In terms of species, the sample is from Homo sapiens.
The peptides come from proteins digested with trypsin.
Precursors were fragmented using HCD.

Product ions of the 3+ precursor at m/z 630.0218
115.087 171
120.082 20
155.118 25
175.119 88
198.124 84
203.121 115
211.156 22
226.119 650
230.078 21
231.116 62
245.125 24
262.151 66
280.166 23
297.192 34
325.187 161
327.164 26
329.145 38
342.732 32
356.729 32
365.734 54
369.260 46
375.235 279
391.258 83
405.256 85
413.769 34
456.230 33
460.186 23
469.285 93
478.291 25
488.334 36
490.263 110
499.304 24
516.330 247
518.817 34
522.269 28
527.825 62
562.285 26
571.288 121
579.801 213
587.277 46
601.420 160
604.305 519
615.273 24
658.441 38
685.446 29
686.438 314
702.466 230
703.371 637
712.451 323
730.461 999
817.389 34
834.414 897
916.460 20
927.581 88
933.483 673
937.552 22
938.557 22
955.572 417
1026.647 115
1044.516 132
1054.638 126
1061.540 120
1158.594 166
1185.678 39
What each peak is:
730.461 b6
834.414 y7
933.483 y8
226.119 int PQ
703.371 y6
604.305 y5
955.572 b8
712.451 b6-H2O
375.235 y3
516.330 b4
702.466 a6
579.801 y10 2+
1158.594 y10
325.187 int PQV
1044.516 y9-NH3
1054.638 b9
571.288 y10-NH3 2+
1061.540 y9
1026.647 a9
203.121 int VM-CO
490.263 y4
469.285 b8-H2O 2+
927.581 a8
175.119 y1
405.256 b7-H2O 2+
198.124 int PQ-CO
262.151 y2
231.116 int VM
527.825 b9 2+
365.734 b6 2+
587.277 y5-NH3
369.260 b3
1185.678 b10
329.145 int VND
488.334 a4
518.817 b9-H2O 2+
817.389 y7-NH3
456.230 int PQVM
356.729 b6-H2O 2+
522.269 y9-H2O 2+
327.164 int TPQ
478.291 b8 2+
499.304 b4-NH3
245.125 y2-NH3
460.186 int MVND
230.078 int ND
916.460 y8-NH3
120.082 imm. F
Best match: RVLFLTPQVMVNDLSR (confident, 99%)
Modified residues: none
Chemical formula: C84H142N24O23S
Protein match: Fanconi anemia group M protein (FANCM, Q8IYD8)
Position in protein: 185-200
Species: Homo sapiens